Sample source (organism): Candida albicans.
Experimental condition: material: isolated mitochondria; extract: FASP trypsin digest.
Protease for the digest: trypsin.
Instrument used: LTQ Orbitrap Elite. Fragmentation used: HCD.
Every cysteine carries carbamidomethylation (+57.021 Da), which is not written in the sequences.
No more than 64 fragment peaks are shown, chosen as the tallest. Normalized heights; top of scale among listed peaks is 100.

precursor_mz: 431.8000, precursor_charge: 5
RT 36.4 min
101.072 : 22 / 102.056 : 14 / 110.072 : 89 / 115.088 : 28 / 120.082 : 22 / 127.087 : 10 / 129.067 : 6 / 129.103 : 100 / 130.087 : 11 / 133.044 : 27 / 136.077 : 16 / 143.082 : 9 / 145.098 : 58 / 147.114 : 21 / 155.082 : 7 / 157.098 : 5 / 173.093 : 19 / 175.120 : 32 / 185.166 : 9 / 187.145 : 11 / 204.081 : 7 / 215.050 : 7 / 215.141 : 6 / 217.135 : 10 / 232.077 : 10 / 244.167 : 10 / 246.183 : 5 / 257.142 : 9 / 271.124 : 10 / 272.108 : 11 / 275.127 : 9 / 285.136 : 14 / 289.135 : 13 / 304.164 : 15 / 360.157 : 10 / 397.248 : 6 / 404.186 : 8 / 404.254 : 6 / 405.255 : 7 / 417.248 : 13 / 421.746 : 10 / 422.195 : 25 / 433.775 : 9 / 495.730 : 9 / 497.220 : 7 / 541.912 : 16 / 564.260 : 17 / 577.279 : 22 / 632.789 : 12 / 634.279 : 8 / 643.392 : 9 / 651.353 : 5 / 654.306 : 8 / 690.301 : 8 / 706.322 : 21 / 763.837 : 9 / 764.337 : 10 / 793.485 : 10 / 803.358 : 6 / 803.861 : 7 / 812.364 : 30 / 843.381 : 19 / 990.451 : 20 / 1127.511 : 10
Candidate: TAACKPFDHHFHECIER
Est. probability: 0.99
Modified residues: only the fixed ones
Chemical formula: C93H135N29O27S2
Theoretical neutral mass: 2153.9524 Da
Precursor mass error: +5.2 ppm
Bonds covered: 13 of 16
Assigned peaks: 110.072 -> Imm-H, 145.098 -> a2, 175.120 -> y1, 812.364 -> y12 2+, 115.088 -> int(AA-CO), 133.044 -> Imm-C(cam), 422.195 -> y6 2+, 120.082 -> Imm-F, 577.279 -> y4, 706.322 -> y5, 990.451 -> y7, 173.093 -> b2, 843.381 -> y6, 564.260 -> y8 2+, 541.912 -> y12 3+, 304.164 -> y2, 285.136 -> int(HF), 102.056 -> Imm-E, 289.135 -> int(CK), 417.248 -> y3, 632.789 -> y9 2+, 232.077 -> int(AC), 1127.511 -> y8, 360.157 -> int(PFD), 764.337 -> y11 2+ M+1, 257.142 -> int(HF-CO), 495.730 -> y7 2+, 275.127 -> int(HH), 763.837 -> y11 2+, 143.082 -> int(AA), 634.279 -> int(PFDHH), 690.301 -> y10 2+, 497.220 -> int(PFDH), 155.082 -> b2-H2O, 803.861 -> y12-H2O 2+ M+1, 204.081 -> int(AC-CO), 803.358 -> y12-H2O 2+